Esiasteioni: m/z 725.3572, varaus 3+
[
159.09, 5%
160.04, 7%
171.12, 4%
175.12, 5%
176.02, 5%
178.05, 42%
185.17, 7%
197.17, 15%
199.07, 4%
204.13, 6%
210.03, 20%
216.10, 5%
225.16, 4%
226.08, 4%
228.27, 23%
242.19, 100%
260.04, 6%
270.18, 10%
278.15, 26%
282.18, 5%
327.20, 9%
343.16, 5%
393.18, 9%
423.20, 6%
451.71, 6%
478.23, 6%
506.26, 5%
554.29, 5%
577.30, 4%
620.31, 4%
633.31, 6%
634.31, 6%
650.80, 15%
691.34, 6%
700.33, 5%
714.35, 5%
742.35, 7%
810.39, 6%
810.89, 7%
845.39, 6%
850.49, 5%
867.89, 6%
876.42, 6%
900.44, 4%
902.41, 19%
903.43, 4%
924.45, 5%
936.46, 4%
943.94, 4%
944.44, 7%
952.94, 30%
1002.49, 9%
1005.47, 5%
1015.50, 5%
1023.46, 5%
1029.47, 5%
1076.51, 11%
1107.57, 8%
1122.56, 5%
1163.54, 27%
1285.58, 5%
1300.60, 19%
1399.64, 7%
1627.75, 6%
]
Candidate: [Carbamidomethyl]-LVGLDGYVHSAENAANLDMK
Confidence: 80%
Neutral mass: 2173.050 Da
Interpreted peaks:
- 171.12: b1
- 242.19: a2
- 270.18: b2
- 278.15: y2
- 327.20: b3
- 343.16: int(NLD)
- 393.18: y3
- 506.26: y4
- 620.31: y5
- 650.80: y12(2+)
- 691.34: y6
- 700.33: y13(2+)
- 742.35: b14(2+)
- 810.39: y15(2+)
- 810.89: y15(2+) isotope
- 867.89: y16(2+)
- 876.42: y8
- 924.45: y17(2+)
- 943.94: y18-H2O(2+)
- 944.44: y18-NH3(2+)
- 952.94: y18(2+)
- 1002.49: y19(2+)
- 1005.47: y9
- 1076.51: y10
- 1163.54: y11
- 1300.60: y12
- 1399.64: y13

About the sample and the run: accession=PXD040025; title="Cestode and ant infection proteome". Organism of origin: Temnothorax nylanderi. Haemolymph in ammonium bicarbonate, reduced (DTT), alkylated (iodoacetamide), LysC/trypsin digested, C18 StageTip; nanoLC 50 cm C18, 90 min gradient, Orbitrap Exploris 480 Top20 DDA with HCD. Digested with trypsin. Fragmentation used: HCD.